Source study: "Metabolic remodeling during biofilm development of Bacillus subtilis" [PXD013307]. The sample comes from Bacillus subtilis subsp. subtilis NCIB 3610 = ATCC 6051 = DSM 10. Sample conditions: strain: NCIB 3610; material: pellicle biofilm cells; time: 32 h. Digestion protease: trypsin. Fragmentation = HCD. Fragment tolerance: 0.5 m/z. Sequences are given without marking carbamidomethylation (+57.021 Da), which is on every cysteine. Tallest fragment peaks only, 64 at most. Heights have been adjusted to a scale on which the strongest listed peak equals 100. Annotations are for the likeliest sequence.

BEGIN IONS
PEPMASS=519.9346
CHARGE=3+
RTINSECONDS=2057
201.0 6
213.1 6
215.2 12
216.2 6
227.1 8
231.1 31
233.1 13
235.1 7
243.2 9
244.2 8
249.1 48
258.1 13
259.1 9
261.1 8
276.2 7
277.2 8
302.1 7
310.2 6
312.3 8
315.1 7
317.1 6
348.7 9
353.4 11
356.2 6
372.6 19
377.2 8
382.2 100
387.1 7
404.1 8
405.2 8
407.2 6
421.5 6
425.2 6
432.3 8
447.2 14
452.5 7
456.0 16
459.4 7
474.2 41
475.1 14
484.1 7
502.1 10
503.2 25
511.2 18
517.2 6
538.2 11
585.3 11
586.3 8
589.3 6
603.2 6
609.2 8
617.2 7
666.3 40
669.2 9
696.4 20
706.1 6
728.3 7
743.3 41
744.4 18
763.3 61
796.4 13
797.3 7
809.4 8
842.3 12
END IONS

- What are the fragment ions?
  474.2: y4
475.1: y4 iso1
258.1: y2-H2O
842.3: b7
585.3: y5-H2O
377.2: y3
728.3: b6
315.1: b3
276.2: y2
603.2: y5

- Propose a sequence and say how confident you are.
  - NSLHYLNIEPTEK | very high, 99%